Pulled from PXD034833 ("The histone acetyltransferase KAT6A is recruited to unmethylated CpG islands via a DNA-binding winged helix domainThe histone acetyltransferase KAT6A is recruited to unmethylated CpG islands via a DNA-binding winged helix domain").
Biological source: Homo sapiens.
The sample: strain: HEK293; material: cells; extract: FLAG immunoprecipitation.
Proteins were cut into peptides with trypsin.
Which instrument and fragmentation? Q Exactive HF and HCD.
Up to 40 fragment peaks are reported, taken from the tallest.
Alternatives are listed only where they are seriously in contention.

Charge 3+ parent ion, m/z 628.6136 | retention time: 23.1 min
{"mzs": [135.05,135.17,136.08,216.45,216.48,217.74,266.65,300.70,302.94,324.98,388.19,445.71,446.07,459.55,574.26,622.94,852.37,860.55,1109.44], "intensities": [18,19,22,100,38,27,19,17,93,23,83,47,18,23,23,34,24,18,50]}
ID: YGATDRSQDDGGENRSR (possible)
Observed mass: 1882.819 Da
Annotation:
388.19: y(7)++
1109.44: b(10)+
445.71: y(8)++
622.94: p-NH3+++
852.37: y(16)-NH3++
574.26: y(16)+++
136.08: immonium Y
266.65: y(4)++